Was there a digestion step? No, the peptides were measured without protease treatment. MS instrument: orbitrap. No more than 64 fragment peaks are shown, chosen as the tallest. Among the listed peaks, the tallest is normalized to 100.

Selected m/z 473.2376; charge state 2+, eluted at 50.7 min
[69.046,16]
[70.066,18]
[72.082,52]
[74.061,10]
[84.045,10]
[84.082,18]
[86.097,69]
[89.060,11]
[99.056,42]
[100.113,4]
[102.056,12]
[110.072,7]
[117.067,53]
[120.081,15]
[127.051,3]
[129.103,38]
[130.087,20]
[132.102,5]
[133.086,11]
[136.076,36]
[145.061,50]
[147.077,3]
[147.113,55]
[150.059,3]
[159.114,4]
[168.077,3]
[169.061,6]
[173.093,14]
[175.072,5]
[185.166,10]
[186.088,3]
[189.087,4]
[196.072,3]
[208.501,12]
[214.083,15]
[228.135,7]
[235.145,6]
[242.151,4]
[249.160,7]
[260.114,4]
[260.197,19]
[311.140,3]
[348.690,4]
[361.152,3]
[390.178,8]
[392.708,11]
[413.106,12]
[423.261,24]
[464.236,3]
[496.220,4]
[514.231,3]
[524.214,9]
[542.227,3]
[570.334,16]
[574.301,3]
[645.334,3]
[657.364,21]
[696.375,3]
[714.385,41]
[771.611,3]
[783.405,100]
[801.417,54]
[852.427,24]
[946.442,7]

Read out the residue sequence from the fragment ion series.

Neutral mass 944.461 Da (precursor m/z 473.2376, 2+).

From a start of water plus a proton (19.018), the y ions read from the C-terminal end:
y1 147.113: +128.095 = K
y2 260.197: +113.084 = L/I
y3 423.261: +163.064 = Y
y4 570.334: +147.073 = F
y5 657.364: +87.030 = S
y6 714.385: +57.021 = G
y7 801.417: +87.032 = S
What remains between the final y ion and the whole peptide (MH+)? 144.05 = a gap that may be G + S (this step gives no order)

So far the sequence reads <gap 144.05>SGSFYLK, with masses in place of the unread parts. L = Leu or Ile.

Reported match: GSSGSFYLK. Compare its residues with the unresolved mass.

The gap of 144.05 is GS, calculated 144.053.
Peptide mass: 944.460 Da (calculated).

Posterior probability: 0.99
What each peak is:
84.08 imm. K-NH3
86.10 imm. L/I
117.07 a2
120.08 imm. F
127.05 b2-H2O
129.10 y1-H2O
130.09 y1-NH3
136.08 imm. Y
145.06 b2
147.08 int. SS-CO
147.11 y1
175.07 int. SS
214.08 b3-H2O
260.20 y2
311.14 int. FY
348.69 y6-H2O(2+)
423.26 y3
464.24 prec-H2O(2+)
570.33 y4
657.36 y5
696.38 y6-H2O
714.39 y6
783.41 y7-H2O
801.42 y7